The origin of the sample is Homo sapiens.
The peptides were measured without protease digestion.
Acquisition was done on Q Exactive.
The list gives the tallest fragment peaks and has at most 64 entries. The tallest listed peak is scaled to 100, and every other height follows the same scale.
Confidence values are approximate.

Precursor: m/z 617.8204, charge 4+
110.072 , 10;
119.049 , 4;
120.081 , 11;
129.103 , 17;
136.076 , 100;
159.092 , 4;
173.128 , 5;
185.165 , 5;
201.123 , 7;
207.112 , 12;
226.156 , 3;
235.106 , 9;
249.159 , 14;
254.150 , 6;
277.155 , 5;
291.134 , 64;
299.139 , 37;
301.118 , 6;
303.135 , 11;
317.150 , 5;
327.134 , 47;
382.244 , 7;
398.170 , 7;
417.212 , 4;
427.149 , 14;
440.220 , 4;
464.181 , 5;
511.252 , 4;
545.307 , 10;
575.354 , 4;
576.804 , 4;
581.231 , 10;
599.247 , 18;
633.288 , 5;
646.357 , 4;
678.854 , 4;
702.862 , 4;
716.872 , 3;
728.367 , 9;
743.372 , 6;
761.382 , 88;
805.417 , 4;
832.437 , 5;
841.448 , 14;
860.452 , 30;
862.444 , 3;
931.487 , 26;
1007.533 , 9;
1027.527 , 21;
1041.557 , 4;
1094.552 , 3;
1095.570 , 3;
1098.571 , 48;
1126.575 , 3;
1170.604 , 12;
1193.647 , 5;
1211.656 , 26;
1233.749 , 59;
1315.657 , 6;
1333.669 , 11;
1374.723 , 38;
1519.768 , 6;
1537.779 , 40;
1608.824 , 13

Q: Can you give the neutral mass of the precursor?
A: First m/z − 1.00728, then × 4: 2467.252 Da.

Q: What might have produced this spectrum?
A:
* KPGVYTDVAYYLAWIREHTVS - high

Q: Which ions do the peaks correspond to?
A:
y6	728.367
y7	841.448
y8	1027.527
y9	1098.571
y10	1211.656
y11	1374.723
y12	1537.779
y13	1608.824
y20 2+	1170.604
b2	226.156
b4	382.244
b5	545.307
b6	646.357
b7	761.382
b8	860.452
b9	931.487
b10	1094.552
y10-H2O	1193.647
y11-H2O 2+	678.854
y12-H2O	1519.768
b7-H2O	743.372
b14-H2O 2+	805.417
b15-NH3 2+	862.444
int(TV-CO)	173.128
int(TV)	201.123
int(AY-CO)	207.112
int(AY)	235.106
int(YL-CO)	249.159
int(PGV)	254.150
int(YL)	277.155
int(YY-CO)	299.139
int(YY)	327.134
int(AYY)	398.170
int(PGVY)	417.212
int(YYL)	440.220
int(AYYL)	511.252
int(PGVYTD)	633.288
immonium H	110.072
immonium Y	136.076
immonium W	159.092

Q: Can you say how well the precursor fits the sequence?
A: The m/z calculates to 617.8207, so the error is -0.4 ppm.

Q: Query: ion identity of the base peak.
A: It is immonium Y at m/z 136.076: the immonium ion of tyrosine.